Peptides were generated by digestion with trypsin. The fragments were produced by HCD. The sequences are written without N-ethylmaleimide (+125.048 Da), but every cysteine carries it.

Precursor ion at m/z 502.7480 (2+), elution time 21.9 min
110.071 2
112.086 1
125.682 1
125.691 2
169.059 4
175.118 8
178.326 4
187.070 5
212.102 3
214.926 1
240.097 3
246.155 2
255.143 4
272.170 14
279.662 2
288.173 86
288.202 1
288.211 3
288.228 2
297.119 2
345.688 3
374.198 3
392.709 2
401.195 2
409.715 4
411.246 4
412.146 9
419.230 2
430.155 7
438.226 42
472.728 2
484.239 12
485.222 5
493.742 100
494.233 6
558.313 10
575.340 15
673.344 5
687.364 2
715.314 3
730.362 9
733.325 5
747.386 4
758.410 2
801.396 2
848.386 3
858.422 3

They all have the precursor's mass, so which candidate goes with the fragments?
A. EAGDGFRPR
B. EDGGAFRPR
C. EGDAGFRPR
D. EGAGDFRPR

Option D, EGAGDFRPR. For the b and y ions, the match counts are 9 for A, 7 for B, 9 for C and 12 for D.

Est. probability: 0.99
Ion assignments:
112.09,imm(R-NH3)
169.06,b2-H2O+
175.12,y1+
187.07,b2+
240.10,b3-H2O+
255.14,y2-NH3+
272.17,y2+
279.66,y4-NH3++
288.17,y4++
297.12,b4-H2O+
345.69,y5++
374.20,y6++
409.72,y7++
411.25,y3-NH3+
412.15,b5-H2O+
430.16,b5+
438.23,y8++
493.74,p-H2O++
494.23,p-NH3++
558.31,y4-NH3+
575.34,y4+
673.34,y5-NH3+
715.31,b7-H2O+
730.36,y6-NH3+
733.33,b7+
747.39,y6+
801.40,y7-NH3+
858.42,y8-NH3+